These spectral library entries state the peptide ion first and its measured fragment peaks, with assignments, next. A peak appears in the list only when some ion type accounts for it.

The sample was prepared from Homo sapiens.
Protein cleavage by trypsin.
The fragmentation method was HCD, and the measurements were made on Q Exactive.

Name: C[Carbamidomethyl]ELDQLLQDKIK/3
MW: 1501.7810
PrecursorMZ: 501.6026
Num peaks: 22
101.071 228 immonium Q
129.103 999 y1-H2O
130.086 255 y1-NH3
133.043 370 a1
147.113 355 y1
260.196 213 y2
262.085 375 a2
290.080 418 b2
357.175 225 internal LDQ
372.187 89 internal QDK
388.291 196 y3
403.164 236 b3
485.275 96 internal LQDK
503.319 235 y4
518.193 258 b4
550.817 75 y9^2+
598.351 81 y10-H2O^2+
613.369 102 y5-H2O
614.352 281 y5-NH3
631.377 347 y5
646.248 259 b5
744.458 642 y6
Estimated confidence: 99%